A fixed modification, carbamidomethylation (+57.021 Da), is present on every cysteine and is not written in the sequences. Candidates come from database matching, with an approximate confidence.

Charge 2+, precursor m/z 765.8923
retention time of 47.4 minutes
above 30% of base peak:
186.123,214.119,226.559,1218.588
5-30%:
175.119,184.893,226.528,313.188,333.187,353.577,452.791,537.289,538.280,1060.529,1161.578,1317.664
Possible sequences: {"NVVGTDQEELIGTR": "90%"}
Mods: none; Formula: C63H107N19O25; Calculated mass: 1529.7686 Da; Precursor error: +1.0 ppm; Matched intensity: 55%; Bond coverage: 6 of 13; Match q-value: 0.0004
Ions assigned: {"175.119": "y1", "186.123": "a2", "214.119": "b2", "313.188": "b3", "333.187": "y3", "1060.529": "y9", "1161.578": "y10", "1218.588": "y11", "1317.664": "y12"}

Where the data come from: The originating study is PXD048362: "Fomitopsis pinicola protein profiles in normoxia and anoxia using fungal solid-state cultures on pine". Organism: Fomitopsis pinicola. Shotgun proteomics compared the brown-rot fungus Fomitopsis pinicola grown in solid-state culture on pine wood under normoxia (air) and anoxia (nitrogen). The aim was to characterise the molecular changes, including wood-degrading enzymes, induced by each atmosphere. Digestion enzyme: trypsin. Mass spectrometer used: Orbitrap Exploris 480.